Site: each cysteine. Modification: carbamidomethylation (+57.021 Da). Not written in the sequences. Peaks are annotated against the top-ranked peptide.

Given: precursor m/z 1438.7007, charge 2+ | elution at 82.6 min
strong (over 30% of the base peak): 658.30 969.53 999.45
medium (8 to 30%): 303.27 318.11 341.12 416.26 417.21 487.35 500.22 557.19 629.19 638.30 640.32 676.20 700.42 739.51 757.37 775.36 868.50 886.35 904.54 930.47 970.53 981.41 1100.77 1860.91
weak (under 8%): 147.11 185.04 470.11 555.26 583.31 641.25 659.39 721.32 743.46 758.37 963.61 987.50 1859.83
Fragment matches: 147.11 -> y1, 185.04 -> b2-H2O, 303.27 -> y3, 318.11 -> b3, 416.26 -> y4, 417.21 -> b4, 487.35 -> y5, 500.22 -> b5-H2O, 557.19 -> b6-H2O, 658.30 -> b7-H2O, 659.39 -> b7-H2O isotope, 676.20 -> b7, 700.42 -> y7, 757.37 -> b8-H2O, 775.36 -> b8, 886.35 -> b9-H2O, 904.54 -> b9, 930.47 -> y18++, 969.53 -> y10, 970.53 -> y10 isotope, 999.45 -> b10-H2O, 1100.77 -> y11 or y21++, 1859.83 -> y18, 1860.91 -> y18 isotope
Proposed peptide: TTDVTGTVELPEGTEM[Oxidation]VMPGDNVALGVK (strong); alternatively TTDVTGTVELPEGTEMVM[Oxidation]PGDNVALGVK (very weak)
The peaks do not settle the modification site.
Mods: oxidation on M16
Elemental formula: C121H202N30O46S2
Monoisotopic mass: 2875.3831 Da
Error: +1.3 ppm
Intensity explained: 77%
Backbone bonds with an ion: 12 of 27
Protein: Elongation factor Tu (tuf, A0A147J9N6)
Observed mass: 2875.387 Da
Residues whose order the peaks leave open: T1-D3, T5-T7, P11-M18, P19-D21, N22-V23, G26-V27

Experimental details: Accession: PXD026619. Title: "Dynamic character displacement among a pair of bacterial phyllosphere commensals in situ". The study covers Rhizobium sp. Leaf68 and Sphingomonas sp. Leaf257. Proteins were digested with trypsin. Fragmentation was carried out by HCD, with Orbitrap Fusion as the instrument. MS2 resolution: low (0.5 m/z tolerance).